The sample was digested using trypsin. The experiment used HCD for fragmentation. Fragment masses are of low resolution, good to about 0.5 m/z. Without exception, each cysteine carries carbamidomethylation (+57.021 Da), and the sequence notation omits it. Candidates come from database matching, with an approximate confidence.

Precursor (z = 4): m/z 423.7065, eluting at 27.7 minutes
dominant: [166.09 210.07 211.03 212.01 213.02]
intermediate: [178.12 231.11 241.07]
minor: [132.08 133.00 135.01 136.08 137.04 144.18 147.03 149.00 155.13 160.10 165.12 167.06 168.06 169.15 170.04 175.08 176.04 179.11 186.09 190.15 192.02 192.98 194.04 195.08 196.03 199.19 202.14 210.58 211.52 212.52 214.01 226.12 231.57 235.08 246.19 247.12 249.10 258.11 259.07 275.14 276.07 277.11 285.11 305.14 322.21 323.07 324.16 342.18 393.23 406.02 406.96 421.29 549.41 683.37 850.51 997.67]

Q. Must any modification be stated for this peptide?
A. No, nothing to report.

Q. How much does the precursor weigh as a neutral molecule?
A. By the relation M = (m/z − 1.00728) × 4, M is 1690.797 Da.

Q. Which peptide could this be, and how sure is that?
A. HHPGEHFEGDKVFR
Confidence: very strong

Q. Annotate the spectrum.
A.
- 175.08: y1
- 211.03: y3++
- 247.12: a2
- 275.14: b2
- 322.21: y2
- 421.29: y3
- 549.41: y4
- 850.51: y7

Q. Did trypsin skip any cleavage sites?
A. Total missed: 1 (after K11).

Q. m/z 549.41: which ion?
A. Peak at m/z 549.41, assigned y4: the last 4 residues (KVFR), charge 1+.

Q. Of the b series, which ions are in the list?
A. b2.

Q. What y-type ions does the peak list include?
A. y1, y2, y3, y4 and y7.